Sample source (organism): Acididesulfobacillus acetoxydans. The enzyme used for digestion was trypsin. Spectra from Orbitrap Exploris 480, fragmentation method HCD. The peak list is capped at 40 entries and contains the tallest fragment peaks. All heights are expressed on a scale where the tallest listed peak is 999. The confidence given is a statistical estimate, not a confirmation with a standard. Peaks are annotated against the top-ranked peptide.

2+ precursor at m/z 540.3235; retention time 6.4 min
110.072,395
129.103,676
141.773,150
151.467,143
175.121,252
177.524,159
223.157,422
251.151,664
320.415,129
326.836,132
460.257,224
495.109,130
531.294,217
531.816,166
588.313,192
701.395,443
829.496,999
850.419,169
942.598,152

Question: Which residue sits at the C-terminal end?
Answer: Arginine (R)

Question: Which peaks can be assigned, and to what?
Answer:
y_1 175.121
y_5 588.313
y_6 701.395
y_7 829.496
b_2 251.151
a_2 223.157
prec-NH3²⁺ 531.816
imm H 110.072

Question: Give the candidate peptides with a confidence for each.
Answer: HLKITSQPR (confidence 0.99)

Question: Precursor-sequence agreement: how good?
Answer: m/z (calc) = 540.3196; error = +7.1 ppm.

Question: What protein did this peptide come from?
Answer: Glycolate oxidase iron-sulfur subunit (DEACI_0107, A0A8S0WKM8), residues 316 to 324.

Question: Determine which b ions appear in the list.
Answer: b2.